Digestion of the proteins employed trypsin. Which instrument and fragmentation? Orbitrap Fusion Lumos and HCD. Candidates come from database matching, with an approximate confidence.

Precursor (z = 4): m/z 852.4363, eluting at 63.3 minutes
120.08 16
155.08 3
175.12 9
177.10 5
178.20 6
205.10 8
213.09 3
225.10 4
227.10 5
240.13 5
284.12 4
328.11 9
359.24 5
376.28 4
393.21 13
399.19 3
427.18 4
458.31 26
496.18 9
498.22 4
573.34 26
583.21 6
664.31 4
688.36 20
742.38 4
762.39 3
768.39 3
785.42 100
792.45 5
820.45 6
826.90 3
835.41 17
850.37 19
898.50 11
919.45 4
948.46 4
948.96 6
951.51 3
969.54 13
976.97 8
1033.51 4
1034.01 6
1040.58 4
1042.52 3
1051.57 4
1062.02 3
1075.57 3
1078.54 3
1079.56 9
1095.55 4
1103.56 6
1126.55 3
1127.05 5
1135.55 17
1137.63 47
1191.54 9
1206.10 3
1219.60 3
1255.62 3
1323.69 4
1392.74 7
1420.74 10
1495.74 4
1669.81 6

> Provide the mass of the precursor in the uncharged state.
Subtract 1.00728 from the m/z and multiply the result by 4: 3405.716 Da.

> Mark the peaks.
y1 +R (175.12) | y3 +AL (359.24) | y4 +V (458.31) | y5 +D (573.34) | y6 +D (688.36) | y7 +P (785.42) | y7++ (393.21) | y8 +L (898.50) | y9 +A (969.54) | y10 +A (1040.58) | y11 +P (1137.63) | y13 +AD (1323.69) | y15 +GD (1495.74) | b2 +FG (205.10) | b9 (951.51) | b10 +Q (1079.56) | b13 +PPF (1420.74) | b20++ (1042.52) | b22++ +AD (1135.55) | b24++ +PA (1219.60) | y7-NH3 (768.39) | b20-H2O++ (1033.51) | b20-NH3++ (1034.01) | b22-H2O++ (1126.55) | b22-NH3++ (1127.05) | a2 (177.10) | a10 (1051.57) | a13 (1392.74) | internal GP (155.08) | internal DP (213.09) | internal SH (225.10) | internal PE (227.10) | internal PAA (240.13) | internal GPE (284.12) | internal PDD (328.11) | internal PDDV (427.18) | internal PDDVA (498.22) | imm. F (120.08)

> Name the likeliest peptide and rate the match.
FGLGPEPPRQPPFPGLSHGDADPAALPDDVALR 0.99

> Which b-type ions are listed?
b2, b9, b10, b13, b20, b22 and b24.